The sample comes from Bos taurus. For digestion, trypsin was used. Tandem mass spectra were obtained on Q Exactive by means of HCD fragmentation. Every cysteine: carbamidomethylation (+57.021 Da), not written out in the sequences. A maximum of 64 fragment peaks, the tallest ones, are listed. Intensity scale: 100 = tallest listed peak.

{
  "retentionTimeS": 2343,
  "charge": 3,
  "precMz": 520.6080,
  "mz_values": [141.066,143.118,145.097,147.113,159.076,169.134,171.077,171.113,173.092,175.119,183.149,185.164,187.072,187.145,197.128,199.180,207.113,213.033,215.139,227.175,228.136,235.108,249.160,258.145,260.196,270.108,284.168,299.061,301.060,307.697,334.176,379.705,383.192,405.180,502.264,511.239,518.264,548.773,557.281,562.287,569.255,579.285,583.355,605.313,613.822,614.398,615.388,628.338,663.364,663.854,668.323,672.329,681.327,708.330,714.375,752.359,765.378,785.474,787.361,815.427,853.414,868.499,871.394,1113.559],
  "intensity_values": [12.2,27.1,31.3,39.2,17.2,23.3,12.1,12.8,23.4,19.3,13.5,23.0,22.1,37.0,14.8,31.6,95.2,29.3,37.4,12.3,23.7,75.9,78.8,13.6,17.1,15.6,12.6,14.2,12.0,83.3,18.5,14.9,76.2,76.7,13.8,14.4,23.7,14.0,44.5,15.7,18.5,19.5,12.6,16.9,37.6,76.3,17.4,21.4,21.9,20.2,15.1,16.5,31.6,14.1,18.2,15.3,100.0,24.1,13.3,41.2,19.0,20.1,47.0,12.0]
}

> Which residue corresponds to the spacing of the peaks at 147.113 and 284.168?
Subtraction gives 137.055, which matches the residue mass of histidine (H) (137.059).

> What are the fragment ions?
m/z 207.113: a2
m/z 235.108: b2
m/z 557.281: y10++
m/z 147.113: y1
m/z 613.822: y11++
m/z 228.136: int(IGG)
m/z 663.364: y12++
m/z 334.176: b3
m/z 605.313: y11-NH3++
m/z 672.329: y5
m/z 548.773: y10-NH3++
m/z 787.361: y6
m/z 284.168: y2
m/z 1113.559: y10

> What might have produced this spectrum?
AYVIGGLVDHNHHK
Estimated confidence: 99%
Competing matches: n/a